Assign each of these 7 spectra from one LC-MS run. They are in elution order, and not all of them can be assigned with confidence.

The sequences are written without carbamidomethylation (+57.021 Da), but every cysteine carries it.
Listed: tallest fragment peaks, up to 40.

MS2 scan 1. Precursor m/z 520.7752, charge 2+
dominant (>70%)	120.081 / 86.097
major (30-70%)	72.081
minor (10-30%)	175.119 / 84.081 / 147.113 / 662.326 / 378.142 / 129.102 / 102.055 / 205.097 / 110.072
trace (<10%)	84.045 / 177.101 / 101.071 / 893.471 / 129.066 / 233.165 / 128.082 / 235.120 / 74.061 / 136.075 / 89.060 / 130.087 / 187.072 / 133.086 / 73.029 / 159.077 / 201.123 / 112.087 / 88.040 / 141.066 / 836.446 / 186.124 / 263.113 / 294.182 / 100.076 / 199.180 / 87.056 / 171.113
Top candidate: FGGGSIDLFK, probability 0.90
Chemical formula: C49H73N11O14
Matched intensity: 54%
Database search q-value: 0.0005
Peak assignments: 120.081 (imm. F) | 86.097 (imm. L/I) | 84.081 (imm. K-NH3) | 147.113 (y1) | 129.102 (y1-H2O) | 205.097 (b2) | 177.101 (a2) | 893.471 (y9) | 130.087 (y1-NH3) | 201.123 (int. SI) | 88.040 (imm. D) | 836.446 (y8) | 294.182 (y2)

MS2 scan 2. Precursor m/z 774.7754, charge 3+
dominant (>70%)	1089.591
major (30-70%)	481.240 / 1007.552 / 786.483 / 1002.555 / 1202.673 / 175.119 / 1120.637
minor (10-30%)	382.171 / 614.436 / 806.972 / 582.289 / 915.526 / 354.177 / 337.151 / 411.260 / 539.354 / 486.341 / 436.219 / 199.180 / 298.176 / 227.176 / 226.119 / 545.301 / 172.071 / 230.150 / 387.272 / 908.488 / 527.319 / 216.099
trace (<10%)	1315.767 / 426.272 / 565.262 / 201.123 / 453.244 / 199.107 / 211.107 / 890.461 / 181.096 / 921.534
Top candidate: [Gln->pyro-Glu]-QVGNVTKPTVIISSEGDKVVIR, probability 0.99
Chemical formula: C102H176N28O33
Matched intensity: 89%
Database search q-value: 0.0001
Peak assignments: 1089.591 (y10) | 481.240 (b5) | 1007.552 (b10) | 786.483 (y7) | 1002.555 (y9) | 1202.673 (y11) | 175.119 (y1) | 1120.637 (b11) | 382.171 (b4) | 614.436 (y5) | 806.972 (y15²⁺) | 582.289 (b6) | 915.526 (y8) | 354.177 (a4) | 411.260 (int. PTVI) | 486.341 (y4) | 199.180 (int. II-CO) | 298.176 (int. PTV) | 227.176 (int. II) | 545.301 (y10²⁺) | 172.071 (int. GN) | 230.150 (int. TK) | 387.272 (y3) | 908.488 (b9) | 1315.767 (y12) | 426.272 (int. VTKP) | 565.262 (b6-NH3) | 201.123 (int. VT) | 453.244 (a5) | 199.107 (int. PT) | 211.107 (b2) | 181.096 (int. PT-H2O) | 921.534 (y17²⁺)

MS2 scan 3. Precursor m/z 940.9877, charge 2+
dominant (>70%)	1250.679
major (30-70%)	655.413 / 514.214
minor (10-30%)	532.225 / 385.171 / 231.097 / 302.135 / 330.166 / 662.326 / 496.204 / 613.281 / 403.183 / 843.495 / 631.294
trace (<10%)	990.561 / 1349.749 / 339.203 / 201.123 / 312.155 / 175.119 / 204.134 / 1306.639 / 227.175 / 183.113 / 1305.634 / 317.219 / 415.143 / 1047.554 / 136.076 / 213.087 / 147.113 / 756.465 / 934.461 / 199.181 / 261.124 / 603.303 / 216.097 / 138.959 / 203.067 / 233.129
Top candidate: SDVTEVPYFSTPLQLGK, probability 0.99
Chemical formula: C86H133N19O28
Matched intensity: 83%
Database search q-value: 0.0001
Peak assignments: 1250.679 (y11) | 655.413 (y6) | 514.214 (b5-H2O) | 532.225 (b5) | 385.171 (b4-H2O) | 231.097 (int. TE) | 302.135 (b3) | 330.166 (int. VTE) | 613.281 (b6-H2O) | 403.183 (b4) | 843.495 (y8) | 631.294 (b6) | 990.561 (y9) | 1349.749 (y12) | 339.203 (int. PLQ) | 201.123 (int. VT) | 312.155 (int. VTE-H2O) | 204.134 (y2) | 183.113 (int. VT-H2O) | 317.219 (y3) | 136.076 (imm. Y) | 213.087 (int. TE-H2O) | 147.113 (y1) | 756.465 (y7) | 261.124 (int. PY) | 603.303 (a6) | 203.067 (b2) | 233.129 (int. PY-CO)

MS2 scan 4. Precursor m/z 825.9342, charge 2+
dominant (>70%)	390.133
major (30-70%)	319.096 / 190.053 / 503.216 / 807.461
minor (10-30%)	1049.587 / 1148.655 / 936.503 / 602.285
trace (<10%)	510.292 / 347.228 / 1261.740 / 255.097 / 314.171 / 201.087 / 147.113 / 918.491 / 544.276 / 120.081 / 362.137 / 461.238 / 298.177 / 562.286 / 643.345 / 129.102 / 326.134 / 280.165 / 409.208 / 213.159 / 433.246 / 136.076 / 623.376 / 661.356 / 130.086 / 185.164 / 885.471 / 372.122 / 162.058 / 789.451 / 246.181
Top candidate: [Acetyl]-M[Oxidation]EALVLEPSLYTVK, probability 0.99
Chemical formula: C75H123N15O24S
Matched intensity: 95%
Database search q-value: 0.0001
Peak assignments: 390.133 (b3) | 319.096 (b2) | 190.053 (b1) | 503.216 (b4) | 807.461 (y7) | 1049.587 (y9) | 1148.655 (y10) | 936.503 (y8) | 602.285 (b5) | 510.292 (y4) | 347.228 (y3) | 1261.740 (y11) | 255.097 (b2-CH4SO) | 314.171 (int. EAL) | 201.087 (int. EA) | 147.113 (y1) | 918.491 (y8-H2O) | 362.137 (a3) | 461.238 (int. PSLY) | 298.177 (int. PSL) | 562.286 (int. PSLYT) | 129.102 (y1-H2O) | 326.134 (b3-CH4SO) | 280.165 (int. PSL-H2O) | 213.159 (int. LV) | 136.076 (imm. Y) | 623.376 (y5) | 661.356 (int. PSLYTV) | 130.086 (y1-NH3) | 185.164 (int. LV-CO) | 372.122 (b3-H2O) | 162.058 (a1) | 789.451 (y7-H2O) | 246.181 (y2)

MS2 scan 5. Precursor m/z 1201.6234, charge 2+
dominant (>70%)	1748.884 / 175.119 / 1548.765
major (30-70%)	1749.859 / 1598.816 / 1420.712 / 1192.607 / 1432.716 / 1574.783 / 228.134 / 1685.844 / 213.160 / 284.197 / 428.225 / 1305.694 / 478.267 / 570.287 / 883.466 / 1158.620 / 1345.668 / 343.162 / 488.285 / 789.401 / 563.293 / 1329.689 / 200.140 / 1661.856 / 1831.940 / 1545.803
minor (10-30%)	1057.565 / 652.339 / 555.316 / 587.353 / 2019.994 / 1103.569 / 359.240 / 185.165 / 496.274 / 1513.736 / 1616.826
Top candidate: IVAVDGVSIQDFTNQEVVEALR, probability 0.90
Chemical formula: C105H172N28O36
Matched intensity: 47%
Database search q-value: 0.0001
Peak assignments: 1748.884 (y15) | 175.119 (y1) | 1548.765 (y13) | 1420.712 (y12) | 213.160 (b2) | 284.197 (b3) | 1305.694 (y11) | 1158.620 (y10) | 343.162 (int. AVDG) | 488.285 (y4) | 1661.856 (y14) | 1057.565 (y9) | 555.316 (b6) | 587.353 (y5) | 2019.994 (y18) | 359.240 (y3) | 185.165 (a2)

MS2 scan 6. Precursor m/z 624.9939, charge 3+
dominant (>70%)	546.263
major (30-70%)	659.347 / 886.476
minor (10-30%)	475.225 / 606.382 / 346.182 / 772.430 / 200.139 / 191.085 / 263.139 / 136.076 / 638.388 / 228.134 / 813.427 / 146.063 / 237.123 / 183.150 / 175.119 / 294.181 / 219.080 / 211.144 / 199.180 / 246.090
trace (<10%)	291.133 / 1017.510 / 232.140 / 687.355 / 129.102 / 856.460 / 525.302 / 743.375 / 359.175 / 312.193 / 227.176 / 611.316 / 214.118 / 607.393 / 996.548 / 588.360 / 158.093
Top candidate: MSPITVNLMNLLAENGR, probability 0.50 or MSPLTVNLMNLLAENGR, probability 0.50
These differ only by I and L, which have the same mass.
Peak assignments for the leading candidate: 546.263 (y5) | 659.347 (y6) | 886.476 (y8) | 475.225 (y4) | 346.182 (y3) | 772.430 (y7) | 200.139 (int. NL-CO) | 191.085 (a2) | 638.388 (int. PITVNL) | 228.134 (int. NL) | 183.150 (int. PI-CO) | 175.119 (y1) | 294.181 (int. PIT-H2O) | 219.080 (b2) | 211.144 (int. PI) | 199.180 (int. LL-CO) | 246.090 (int. MN) | 1017.510 (y9) | 232.140 (y2) | 856.460 (b8) | 525.302 (int. PITVN) | 743.375 (b7) | 359.175 (int. NLM) | 312.193 (int. PIT) | 227.176 (int. LL) | 611.316 (b6-H2O) | 214.118 (int. VN) | 158.093 (y1-NH3)

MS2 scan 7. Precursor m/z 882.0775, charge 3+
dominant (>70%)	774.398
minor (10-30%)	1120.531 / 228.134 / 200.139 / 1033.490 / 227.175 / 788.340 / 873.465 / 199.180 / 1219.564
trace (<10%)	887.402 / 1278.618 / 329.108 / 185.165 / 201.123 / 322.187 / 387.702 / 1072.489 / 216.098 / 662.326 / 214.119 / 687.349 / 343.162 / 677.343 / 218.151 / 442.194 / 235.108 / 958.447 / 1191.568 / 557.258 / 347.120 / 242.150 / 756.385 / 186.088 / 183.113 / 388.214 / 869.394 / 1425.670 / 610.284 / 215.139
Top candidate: DSGSIEQAVANFFSASCVPGATTEAK, probability 0.99
Chemical formula: C112H174N30O42S
Matched intensity: 74%
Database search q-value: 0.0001
Peak assignments: 774.398 (y8) | 1120.531 (y11) | 200.139 (y2-H2O) | 1033.490 (y10) | 788.340 (b8) | 873.465 (y9) | 1219.564 (b12) | 887.402 (b9) | 1278.618 (y13) | 329.108 (b4-H2O) | 201.123 (y2-NH3) | 387.702 (y8²⁺) | 1072.489 (b11) | 677.343 (y7) | 218.151 (y2) | 442.194 (b5-H2O) | 235.108 (int. FS) | 958.447 (b10) | 1191.568 (y12) | 557.258 (int. PGATTE) | 347.120 (b4) | 242.150 (int. AVA) | 756.385 (y8-H2O) | 186.088 (int. AN) | 869.394 (b9-H2O) | 1425.670 (y14)

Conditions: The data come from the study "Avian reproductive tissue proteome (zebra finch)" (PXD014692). Sample from Taeniopygia guttata. Gonads dounced in RIPA buffer, 150 µg protein run on NuPAGE gel, 4 molecular-weight fractions per sample, in-gel trypsin digestion, StageTip desalting; EASY-nLC 1200 C18 215-min gradient, Q Exactive HF Top20 DDA, MaxQuant LFQ. The peptides result from digestion with trypsin. Spectra were acquired by HCD fragmentation.